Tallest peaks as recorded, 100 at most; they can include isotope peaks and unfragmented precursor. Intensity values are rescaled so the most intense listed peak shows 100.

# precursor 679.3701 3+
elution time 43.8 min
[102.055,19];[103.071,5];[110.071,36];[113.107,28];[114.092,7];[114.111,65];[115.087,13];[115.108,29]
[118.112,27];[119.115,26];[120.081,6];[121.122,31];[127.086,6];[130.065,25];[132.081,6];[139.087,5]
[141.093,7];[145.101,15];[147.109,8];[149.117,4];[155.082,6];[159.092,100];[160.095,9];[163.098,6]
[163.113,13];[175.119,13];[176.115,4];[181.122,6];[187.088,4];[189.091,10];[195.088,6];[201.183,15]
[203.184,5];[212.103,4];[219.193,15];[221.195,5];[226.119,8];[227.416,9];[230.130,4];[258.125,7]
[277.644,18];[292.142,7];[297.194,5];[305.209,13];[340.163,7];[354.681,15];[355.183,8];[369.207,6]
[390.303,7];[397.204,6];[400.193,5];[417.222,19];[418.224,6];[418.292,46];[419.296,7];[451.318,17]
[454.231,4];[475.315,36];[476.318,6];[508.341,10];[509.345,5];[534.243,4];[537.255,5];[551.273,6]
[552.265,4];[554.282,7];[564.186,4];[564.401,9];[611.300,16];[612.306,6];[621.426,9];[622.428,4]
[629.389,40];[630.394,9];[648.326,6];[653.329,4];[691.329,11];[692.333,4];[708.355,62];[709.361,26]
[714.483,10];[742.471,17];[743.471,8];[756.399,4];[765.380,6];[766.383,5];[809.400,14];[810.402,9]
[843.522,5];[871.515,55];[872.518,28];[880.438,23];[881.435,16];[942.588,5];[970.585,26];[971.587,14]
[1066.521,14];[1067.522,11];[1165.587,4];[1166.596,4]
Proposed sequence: (itraq8)-LGPGLEVWATPGHGGQR (99%)
Mods: an iTRAQ 8-plex tag on the N-terminus
Precursor mass error: -1.1 ppm
Backbone bonds with an ion: 13 of 16
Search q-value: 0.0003
Source protein: Metallo-beta-lactamase domain-containing protein 1 (MBLAC1, A0A452F7D2)
Taxon: Capra hircus
Order not shown by the fragments: P3-G4, G14-Q16
Fragment matches:
Imm-E 102.055
Imm-H 110.071
reporter ion 113.107
reporter ion 114.111
reporter ion 115.108
reporter ion 118.112
reporter ion 119.115
reporter ion 121.122
GP-CO internal 127.086
GP internal 155.082
Imm-W 159.092
Imm-W isotope 160.095
y1 175.119
GH internal 195.088
GPG internal 212.103
WA-CO internal 230.130
WA internal 258.125
y5 2+ 277.644
PGH internal 292.142
y7 2+ 354.681
y7 2+ isotope 355.183
a1 390.303
y4-NH3 400.193
y4 417.222
y4 isotope 418.224
b1 418.292
b1 isotope 419.296
b2 475.315
b2 isotope 476.318
PGHGGQ internal 534.243
y5-NH3 537.255
y5 554.282
y6 611.300
y6 isotope 612.306
b4 629.389
b4 isotope 630.394
y7-NH3 691.329
y7-NH3 isotope 692.333
y7 708.355
y7 isotope 709.361
a5 714.483
b5 742.471
b5 isotope 743.471
y8 809.400
y8 isotope 810.402
a6 843.522
b6 871.515
b6 isotope 872.518
y9 880.438
y9 isotope 881.435
a7 942.588
b7 970.585
b7 isotope 971.587
y10 1066.521
y10 isotope 1067.522
y11 1165.587
y11 isotope 1166.596

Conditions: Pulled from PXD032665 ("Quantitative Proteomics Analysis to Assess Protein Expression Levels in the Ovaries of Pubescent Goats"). Derived from Capra hircus. Experimental condition: strain: Anhui white goat; material: ovary; itraq mix: prepubertal and pubertal ovaries. The protease here was trypsin. Instrument used: Q Exactive HF.